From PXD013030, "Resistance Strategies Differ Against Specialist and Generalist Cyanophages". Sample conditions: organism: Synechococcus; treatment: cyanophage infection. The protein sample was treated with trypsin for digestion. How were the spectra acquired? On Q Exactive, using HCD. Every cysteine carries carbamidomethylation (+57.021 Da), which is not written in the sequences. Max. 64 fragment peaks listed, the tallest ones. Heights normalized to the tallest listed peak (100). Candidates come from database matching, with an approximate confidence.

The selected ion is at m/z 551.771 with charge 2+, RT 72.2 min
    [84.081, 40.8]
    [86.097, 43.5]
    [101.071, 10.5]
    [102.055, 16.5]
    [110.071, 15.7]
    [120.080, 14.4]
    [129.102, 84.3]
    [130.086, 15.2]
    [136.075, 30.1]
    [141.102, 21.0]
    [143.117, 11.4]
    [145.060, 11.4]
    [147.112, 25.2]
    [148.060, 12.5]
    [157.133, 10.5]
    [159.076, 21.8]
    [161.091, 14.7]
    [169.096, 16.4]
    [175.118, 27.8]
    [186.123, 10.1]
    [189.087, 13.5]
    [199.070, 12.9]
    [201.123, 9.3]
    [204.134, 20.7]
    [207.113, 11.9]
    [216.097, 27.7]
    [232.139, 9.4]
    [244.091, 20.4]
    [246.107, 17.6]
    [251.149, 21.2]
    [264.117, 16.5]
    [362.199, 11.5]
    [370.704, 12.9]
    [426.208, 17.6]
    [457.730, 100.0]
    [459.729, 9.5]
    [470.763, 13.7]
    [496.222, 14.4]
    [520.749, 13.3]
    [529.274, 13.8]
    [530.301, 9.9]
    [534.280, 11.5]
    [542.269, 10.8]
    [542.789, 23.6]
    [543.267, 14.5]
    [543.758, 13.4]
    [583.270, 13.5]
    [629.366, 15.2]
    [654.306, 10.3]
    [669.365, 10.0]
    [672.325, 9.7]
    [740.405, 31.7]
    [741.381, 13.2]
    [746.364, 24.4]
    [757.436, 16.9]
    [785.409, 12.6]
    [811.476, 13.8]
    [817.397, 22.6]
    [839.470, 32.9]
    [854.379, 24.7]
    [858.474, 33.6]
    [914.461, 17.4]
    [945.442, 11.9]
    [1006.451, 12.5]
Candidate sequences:
1. TSPADADANLK: 0.90
Modifications: none; Elemental formula: C45H75N13O19; Calculated mass: 1101.5302 Da; Order not shown by the fragments: T1-S2, D5-L10
Fragment assignments: 457.730 is y(9) 2+ | 129.102 is y(1)-H2O | 86.097 is L/I immonium | 84.081 is K-NH3 immonium | 147.112 is y(1) | 746.364 is y(7) | 817.397 is y(8) | 914.461 is y(9) | 130.086 is y(1)-NH3 | 161.091 is a(2) | 189.087 is b(2)